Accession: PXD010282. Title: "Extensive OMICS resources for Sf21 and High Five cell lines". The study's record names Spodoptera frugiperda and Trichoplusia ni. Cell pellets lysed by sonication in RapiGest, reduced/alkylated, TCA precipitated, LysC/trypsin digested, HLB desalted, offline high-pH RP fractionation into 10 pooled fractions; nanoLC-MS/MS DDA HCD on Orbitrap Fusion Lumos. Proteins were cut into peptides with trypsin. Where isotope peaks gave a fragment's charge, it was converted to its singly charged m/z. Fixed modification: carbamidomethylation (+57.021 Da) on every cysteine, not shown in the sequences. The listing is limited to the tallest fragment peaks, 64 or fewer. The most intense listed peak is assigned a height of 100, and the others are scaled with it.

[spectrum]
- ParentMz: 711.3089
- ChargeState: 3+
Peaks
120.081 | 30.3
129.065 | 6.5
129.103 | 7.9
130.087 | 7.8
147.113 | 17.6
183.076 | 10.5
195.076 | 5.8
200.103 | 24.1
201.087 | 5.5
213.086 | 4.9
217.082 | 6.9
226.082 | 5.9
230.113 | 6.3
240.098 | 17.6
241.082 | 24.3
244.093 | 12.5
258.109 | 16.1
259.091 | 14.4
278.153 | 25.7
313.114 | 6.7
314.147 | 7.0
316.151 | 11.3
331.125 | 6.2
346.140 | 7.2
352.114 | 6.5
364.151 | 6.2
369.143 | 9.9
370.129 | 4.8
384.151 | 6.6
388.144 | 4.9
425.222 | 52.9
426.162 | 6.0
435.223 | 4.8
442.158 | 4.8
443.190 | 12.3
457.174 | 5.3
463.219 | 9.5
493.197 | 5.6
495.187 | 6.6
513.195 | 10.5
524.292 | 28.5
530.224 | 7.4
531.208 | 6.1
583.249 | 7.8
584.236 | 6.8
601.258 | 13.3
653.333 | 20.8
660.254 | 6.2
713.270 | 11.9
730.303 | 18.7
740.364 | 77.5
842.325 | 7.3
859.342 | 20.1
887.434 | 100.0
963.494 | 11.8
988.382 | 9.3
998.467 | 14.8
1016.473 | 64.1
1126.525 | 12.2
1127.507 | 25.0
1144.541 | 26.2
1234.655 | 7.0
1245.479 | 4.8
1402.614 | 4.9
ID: AQNESAEEEQEFSEVFMK - near certain, 99%
Modified residues: none
Elemental formula: C90H134N22O36S
Calculated mass: 2130.9052 Da
Intensity explained: 89%
Bond coverage: 16 of 17
Order not fixed by the main ion series: A1-Q2
Explained peaks:
y1: 147.113
y2: 278.153
y3: 425.222
y4: 524.292
y5: 653.333
y6: 740.364
y7: 887.434
y8: 1016.473
y9: 1144.541
y11: 1402.614
b2: 200.103
b3: 314.147
b4: 443.190
b5: 530.224
b6: 601.258
b7: 730.303
b8: 859.342
b9: 988.382
b11: 1245.479
y1-H2O: 129.103
y1-NH3: 130.087
y8-H2O: 998.467
y9-H2O: 1126.525
y9-NH3: 1127.507
b2-NH3: 183.076
b4-NH3: 426.162
b5-NH3: 513.195
b6-H2O: 583.249
b6-NH3: 584.236
b7-NH3: 713.270
b8-NH3: 842.325
int(AE): 201.087
int(ES): 217.082
int(NE-H2O): 226.082
int(EQ-CO): 230.113
int(EQ-H2O): 240.098
int(EE-H2O): 241.082
int(NE): 244.093
int(EQ): 258.109
int(EE): 259.091
int(NES-H2O): 313.114
int(SEV): 316.151
int(NES): 331.125
int(EFS-H2O): 346.140
int(EFS): 364.151
int(FSEV): 463.219
int(EFSE): 493.197
immonium F: 120.081